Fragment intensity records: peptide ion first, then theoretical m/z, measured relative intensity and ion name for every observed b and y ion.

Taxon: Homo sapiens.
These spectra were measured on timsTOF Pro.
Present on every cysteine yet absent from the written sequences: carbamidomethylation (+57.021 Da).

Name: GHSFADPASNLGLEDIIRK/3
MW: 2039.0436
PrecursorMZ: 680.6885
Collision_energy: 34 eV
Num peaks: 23
392.175 84 b(8) 2+
429.188 24 b(4)
500.225 7 b(5)
529.382 50 y(4)
577.765 71 b(12) 2+
585.846 52 y(10) 2+
615.252 100 b(6)
629.362 34 y(11) 2+
634.307 67 b(13) 2+
644.409 22 y(5)
712.305 43 b(7)
773.452 38 y(6)
783.342 65 b(8)
806.439 52 y(15) 2+
870.374 16 b(9)
886.536 31 y(7)
923.489 72 y(17) 2+
943.557 46 y(8)
984.417 35 b(10)
1056.641 37 y(9)
1097.501 22 b(11)
1170.684 40 y(10)
1257.716 29 y(11)

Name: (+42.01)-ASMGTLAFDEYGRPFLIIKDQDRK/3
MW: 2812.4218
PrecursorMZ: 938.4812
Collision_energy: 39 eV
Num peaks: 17
201.087 74 b(2)
332.127 55 b(3)
389.149 68 b(4)
490.197 44 b(5)
603.281 53 b(6)
661.326 59 y(5)
674.318 37 b(7)
721.324 59 b(13) 2+
793.462 18 y(13) 2+
902.505 100 y(7)
939.515 57 y(15) 2+
997.029 83 y(16) 2+
1070.563 58 y(17) 2+
1106.081 54 y(18) 2+
1162.624 75 y(19) 2+
1213.147 58 y(20) 2+
1241.658 84 y(21) 2+

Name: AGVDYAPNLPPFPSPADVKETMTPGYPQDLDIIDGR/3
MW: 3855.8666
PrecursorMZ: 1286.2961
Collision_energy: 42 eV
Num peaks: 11
347.167 42 y(3)
573.336 33 y(5)
577.262 100 b(6)
729.865 37 y(13) 2+
901.441 60 b(9)
998.494 55 b(10)
1074.536 59 y(19) 2+
1308.136 6 y(24) 2+
1426.700 46 b(14)
1458.722 27 y(13)
1478.724 25 y(27) 2+

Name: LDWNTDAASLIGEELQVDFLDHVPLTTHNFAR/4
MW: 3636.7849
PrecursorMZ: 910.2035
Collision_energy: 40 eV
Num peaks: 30
373.191 27 y(6) 2+
415.198 44 b(3)
423.714 25 y(7) 2+
507.267 8 y(4)
528.783 31 y(9) 2+
630.288 22 b(5)
644.326 23 y(5)
646.847 31 y(11) 2+
704.360 39 y(12) 2+
745.315 7 b(6)
745.374 30 y(6)
816.352 11 b(7)
834.436 30 y(14) 2+
846.422 36 y(7)
887.389 13 b(8)
891.950 100 y(15) 2+
941.484 30 y(16) 2+
959.506 16 y(8)
974.421 14 b(9)
1005.513 43 y(17) 2+
1056.558 30 y(9)
1062.055 23 y(18) 2+
1087.505 10 b(10)
1126.577 39 y(19) 2+
1155.627 17 y(10)
1191.098 31 y(20) 2+
1219.609 43 y(21) 2+
1276.151 25 y(22) 2+
1292.686 22 y(11)
1407.713 9 y(12)

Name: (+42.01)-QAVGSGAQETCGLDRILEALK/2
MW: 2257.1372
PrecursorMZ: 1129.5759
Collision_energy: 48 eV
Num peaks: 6
260.197 45 y(2)
542.257 90 b(6)
613.294 100 b(7)
741.353 72 b(8)
1517.799 37 y(13)
1645.858 53 y(14)

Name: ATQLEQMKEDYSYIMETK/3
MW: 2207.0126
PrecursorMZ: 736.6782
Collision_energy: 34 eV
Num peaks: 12
301.151 54 b(3)
414.235 62 b(4)
508.244 21 y(4)
621.328 46 y(5)
639.782 86 y(10) 2+
671.336 41 b(6)
784.391 36 y(6)
871.423 54 y(7)
897.900 68 y(14) 2+
1018.471 100 y(16) 2+
1174.541 54 b(10)
1424.636 49 b(12)

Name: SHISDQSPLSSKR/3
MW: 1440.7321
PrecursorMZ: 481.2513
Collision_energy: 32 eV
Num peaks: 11
225.098 100 b(2)
338.182 82 b(3)
344.211 81 y(6) 2+
425.214 85 b(4)
477.278 91 y(4)
540.241 66 b(5)
590.362 65 y(5)
668.300 66 b(6)
687.415 59 y(6)
755.332 68 b(7)
1104.564 69 y(10)

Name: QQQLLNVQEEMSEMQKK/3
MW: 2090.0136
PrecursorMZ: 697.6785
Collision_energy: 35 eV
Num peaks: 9
403.266 96 y(3)
498.267 100 b(4)
611.351 58 b(5)
725.394 11 b(6)
750.381 96 y(6)
797.384 100 y(13) 2+
824.462 9 b(7)
881.422 51 y(7)
1139.507 32 y(9)

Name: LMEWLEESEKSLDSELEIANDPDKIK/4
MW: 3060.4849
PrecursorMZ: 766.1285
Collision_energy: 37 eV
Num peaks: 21
245.132 100 b(2)
374.174 25 b(3)
388.292 26 y(3)
450.743 71 y(8) 2+
503.319 49 y(4)
507.285 91 y(9) 2+
560.254 7 b(4)
600.372 86 y(5)
628.348 93 y(11) 2+
715.398 56 y(6)
736.386 67 y(13) 2+
795.871 43 b(13) 2+
829.441 61 y(7)
900.479 41 y(8)
931.423 57 b(7)
1013.563 39 y(9)
1066.042 46 y(19) 2+
1081.514 68 b(18) 2+
1142.605 52 y(10)
1195.084 80 y(21) 2+
1251.626 41 y(22) 2+

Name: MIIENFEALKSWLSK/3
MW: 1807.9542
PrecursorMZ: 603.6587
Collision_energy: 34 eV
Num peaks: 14
347.229 37 y(3)
466.782 56 y(8) 2+
533.308 70 y(4)
601.301 19 b(5)
604.837 19 y(10) 2+
620.340 54 y(5)
661.859 100 y(11) 2+
726.380 5 y(12) 2+
748.435 28 y(6)
782.922 51 y(13) 2+
839.464 54 y(14) 2+
861.519 16 y(7)
932.556 47 y(8)
1061.599 15 y(9)

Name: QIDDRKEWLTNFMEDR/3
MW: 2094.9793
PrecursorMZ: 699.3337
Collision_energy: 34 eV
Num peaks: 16
290.146 17 y(2)
419.188 24 y(3)
513.240 53 y(8) 2+
550.229 43 y(4)
592.807 45 b(9) 2+
643.330 100 b(10) 2+
697.297 78 y(5)
700.352 78 b(11) 2+
811.340 36 y(6)
812.899 73 y(12) 2+
870.412 40 y(13) 2+
885.442 10 b(7)
912.388 53 y(7)
927.926 40 y(14) 2+
1025.472 33 y(8)
1071.522 30 b(8)

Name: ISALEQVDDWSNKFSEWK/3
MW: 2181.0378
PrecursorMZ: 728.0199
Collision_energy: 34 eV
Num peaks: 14
385.245 40 b(4)
462.235 61 y(3)
549.267 31 y(4)
606.296 62 y(9) 2+
696.335 51 y(5)
721.323 48 y(11) 2+
770.857 61 y(12) 2+
834.886 59 y(13) 2+
899.408 47 y(14) 2+
955.950 62 y(15) 2+
991.468 100 y(16) 2+
1025.505 6 y(8)
1034.984 34 y(17) 2+
1540.707 6 y(12)

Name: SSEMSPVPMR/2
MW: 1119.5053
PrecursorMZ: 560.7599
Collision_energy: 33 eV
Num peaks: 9
304.114 55 b(3)
403.212 64 y(3)
435.154 50 b(4)
502.281 43 y(4)
522.186 30 b(5)
599.333 100 y(5)
686.365 78 y(6)
817.406 100 y(7)
946.448 31 y(8)